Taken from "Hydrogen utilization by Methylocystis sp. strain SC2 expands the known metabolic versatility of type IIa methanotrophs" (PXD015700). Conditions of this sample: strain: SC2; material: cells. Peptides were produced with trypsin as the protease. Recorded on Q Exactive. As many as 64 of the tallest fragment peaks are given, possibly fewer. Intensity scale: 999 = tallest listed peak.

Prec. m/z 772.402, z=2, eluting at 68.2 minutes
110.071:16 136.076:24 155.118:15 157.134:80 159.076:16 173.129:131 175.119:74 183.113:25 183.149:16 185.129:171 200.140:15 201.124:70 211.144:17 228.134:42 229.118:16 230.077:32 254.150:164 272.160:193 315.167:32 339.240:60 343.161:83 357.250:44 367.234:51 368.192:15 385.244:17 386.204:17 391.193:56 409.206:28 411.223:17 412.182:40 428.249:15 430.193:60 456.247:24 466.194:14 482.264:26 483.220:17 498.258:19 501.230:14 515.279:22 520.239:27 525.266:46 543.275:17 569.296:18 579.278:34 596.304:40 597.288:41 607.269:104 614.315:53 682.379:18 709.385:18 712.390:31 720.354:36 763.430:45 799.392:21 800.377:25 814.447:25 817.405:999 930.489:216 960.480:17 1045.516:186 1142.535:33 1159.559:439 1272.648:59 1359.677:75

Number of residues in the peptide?
Number of residues: 14.

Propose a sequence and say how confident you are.
1. LASINDLPISESER (0.99)

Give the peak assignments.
{"a2": 157.134, "internal AS": 159.076, "internal SI-CO": 173.129, "y1": 175.119, "internal SI-H2O": 183.113, "internal LP-CO": 183.149, "b2": 185.129, "internal IN-CO": 200.140, "internal SI": 201.124, "internal LP": 211.144, "internal IN": 228.134, "internal DL": 229.118, "internal ND": 230.077, "b3-H2O": 254.150, "b3": 272.160, "internal SIN": 315.167, "internal IND": 343.161, "a4": 357.250, "b4-H2O": 367.234, "b4": 385.244, "internal ASIN": 386.204, "y3": 391.193, "y7++": 409.206, "internal SIND": 430.193, "internal INDL": 456.247, "b5-NH3": 482.264, "y4": 520.239, "b6-H2O": 596.304, "b6-NH3": 597.288, "y5": 607.269, "b6": 614.315, "b7-H2O": 709.385, "y6": 720.354, "y7-H2O": 799.392, "y7-NH3": 800.377, "y7": 817.405, "y8": 930.489, "y9": 1045.516, "y10-NH3": 1142.535, "y10": 1159.559, "y11": 1272.648, "y12": 1359.677}